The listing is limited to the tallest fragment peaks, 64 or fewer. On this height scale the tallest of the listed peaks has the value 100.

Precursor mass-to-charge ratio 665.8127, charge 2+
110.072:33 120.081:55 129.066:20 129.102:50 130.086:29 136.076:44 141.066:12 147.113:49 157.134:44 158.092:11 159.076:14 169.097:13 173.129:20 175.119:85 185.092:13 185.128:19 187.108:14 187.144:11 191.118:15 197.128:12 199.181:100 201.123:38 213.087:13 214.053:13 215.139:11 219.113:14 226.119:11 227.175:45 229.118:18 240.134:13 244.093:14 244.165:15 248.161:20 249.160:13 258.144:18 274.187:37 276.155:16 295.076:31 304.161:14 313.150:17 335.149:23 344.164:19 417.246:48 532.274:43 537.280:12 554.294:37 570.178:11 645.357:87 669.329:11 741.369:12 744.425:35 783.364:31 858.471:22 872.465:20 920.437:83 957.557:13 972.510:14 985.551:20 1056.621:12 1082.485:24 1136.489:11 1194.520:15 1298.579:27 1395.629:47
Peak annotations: 175.119 = y(1) +R | 304.161 = y(2) +E | 417.246 = y(3) +L | 532.274 = y(4) +D | 645.357 = y(5) +L | 744.425 = y(6) +V | 858.471 = y(7) +N | 972.510 = y(8) +N | 129.066 = b(2) +AG | 244.093 = b(3) +D | 158.092 = y(1)-NH3 | 570.178 = b(6)-NH3
Proposed peptide: AGDDNNVLDLER (confidence 0.99)
Formula: C53H87N17O23; Calculated monoisotopic mass: 1329.6161 Da; Backbone bonds with an ion: 10 of 11; Species: Spodoptera frugiperda; Order not fixed by the main ion series: A1-G2

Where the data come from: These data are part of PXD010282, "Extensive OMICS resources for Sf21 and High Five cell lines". The study covers Spodoptera frugiperda and Trichoplusia ni. Enzymatic digestion was performed using trypsin. Charge deconvolution was applied to those fragments whose charge was readable.